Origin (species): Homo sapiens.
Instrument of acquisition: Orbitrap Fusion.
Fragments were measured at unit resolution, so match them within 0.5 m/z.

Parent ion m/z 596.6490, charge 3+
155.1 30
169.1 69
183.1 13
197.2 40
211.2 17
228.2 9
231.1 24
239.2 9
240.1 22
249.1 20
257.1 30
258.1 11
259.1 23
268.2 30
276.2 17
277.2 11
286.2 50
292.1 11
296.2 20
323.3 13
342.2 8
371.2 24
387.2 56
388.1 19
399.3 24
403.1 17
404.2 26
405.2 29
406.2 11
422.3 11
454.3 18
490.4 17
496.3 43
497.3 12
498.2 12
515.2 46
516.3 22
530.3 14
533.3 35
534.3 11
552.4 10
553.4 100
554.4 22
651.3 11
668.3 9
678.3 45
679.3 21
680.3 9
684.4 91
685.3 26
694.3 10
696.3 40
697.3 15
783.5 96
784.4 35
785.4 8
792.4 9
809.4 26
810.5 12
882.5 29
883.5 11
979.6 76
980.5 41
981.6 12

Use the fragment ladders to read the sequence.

A precursor at m/z 596.6490 with charge 3+ means a neutral mass of 1786.925 Da.

y ions, from the C-terminus, starting at water plus a proton (19.018):
y? 155.1: +136.1 = a stretch that the mass alone does not identify
y? 286.2: +131.1 = M
y? 399.3: +113.1 = L/I
y? 496.3: +97.0 = P
y? 553.4: +57.1 = G
y? 684.4: +131.0 = M
y? 783.5: +99.1 = V
y? 882.5: +99.0 = V
y? 979.6: +97.1 = P
From the last y ion to the intact peptide (MH+): 808.3 = a stretch that the mass alone does not identify

b series, N-terminal residue first, counted from a proton (1.007):
b? 405.2: +404.2 = a stretch that the mass alone does not identify
b? 533.3: +128.1 = K/Q
b? 696.3: +163.0 = Y
b? 809.4: +113.1 = L/I

What the steps support is {404.2}(K/Q)YLPVVMGPLM{136.1}; they leave the rest open. Leu and Ile weigh the same, so both are written L.

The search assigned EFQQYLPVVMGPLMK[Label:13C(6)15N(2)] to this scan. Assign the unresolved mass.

404.2 Da is EFQ, whose residues add up to 404.170.
136.1 Da is K[Label:13C(6)15N(2)], whose residues add up to 136.109.
The whole peptide comes to 1786.924 Da, against 1786.925 measured.

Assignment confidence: 99%
Ion assignments: 155.1 is y_1 | 249.1 is a_2 | 259.1 is b_2-H2O | 268.2 is y_2-H2O | 286.2 is y_2 | 387.2 is b_3-H2O | 399.3 is y_3 | 405.2 is b_3 | 490.4 is y_9 2+ | 496.3 is y_4 | 497.3 is y_4 isotope | 515.2 is b_4-H2O | 533.3 is b_4 | 534.3 is b_4 isotope | 553.4 is y_5 | 554.4 is y_5 isotope | 668.3 is a_5 | 678.3 is b_5-H2O | 684.4 is y_6 | 685.3 is y_6 isotope | 696.3 is b_5 | 697.3 is b_5 isotope | 783.5 is y_7 | 784.4 is y_7 isotope | 792.4 is b_6-NH3 | 809.4 is b_6 | 810.5 is b_6 isotope | 882.5 is y_8 | 883.5 is y_8 isotope | 979.6 is y_9 | 980.5 is y_9 isotope